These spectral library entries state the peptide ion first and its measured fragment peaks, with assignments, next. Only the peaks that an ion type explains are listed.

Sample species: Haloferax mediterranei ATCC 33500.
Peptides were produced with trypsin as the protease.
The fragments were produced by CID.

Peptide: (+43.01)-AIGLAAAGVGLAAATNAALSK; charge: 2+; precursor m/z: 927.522
86.096	439 (imm(L/I))
147.111	131 (y1+)
171.111	140 (IG internal)
234.142	589 (y2+)
284.193	239 (IGL internal)
285.153	390 (b3+)
347.228	382 (y3+)
398.236	551 (b4+)
469.273	999 (b5+)
540.313	412 (b6+)
603.341	225 (y6+)
611.356	232 (b7+)
668.372	751 (b8+)
704.384	275 (y7+)
767.441	436 (b9+)
775.421	280 (y8+)
824.457	210 (b10+)
846.472	334 (y9+)
870.500	143 (y20++)
917.492	196 (y10+)
918.513	281 (prec-H2O++)
1008.580	146 (b12+)
1030.577	208 (y11+)
1087.598	594 (y12+)
1243.700	265 (y14+)
1314.743	186 (y15+)
Conf.: 90%

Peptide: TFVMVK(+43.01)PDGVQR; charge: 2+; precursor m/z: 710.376
72.081	126 (imm(V))
120.081	119 (imm(F))
221.129	522 (a2+)
231.114	147 (b2-H2O+)
249.122	589 (b2+)
303.176	131 (y2+)
348.193	716 (b3+)
402.219	91 (MVK(+43.01) internal)
459.265	102 (y4+)
471.270	125 (y8++)
479.231	167 (b4+)
536.784	240 (y9++)
560.293	92 (b5-H2O+)
578.299	273 (b5+)
586.313	106 (y10++)
586.819	124 (y10++ M+1)
654.317	96 (y6-NH3+)
671.346	999 (y6+)
701.859	134 (prec-NH3++)
749.406	144 (b6+)
842.449	323 (y7+)
924.488	110 (y8-NH3+)
941.527	158 (y8+)
1072.557	131 (y9+)
1171.628	75 (y10+)
Conf.: 90%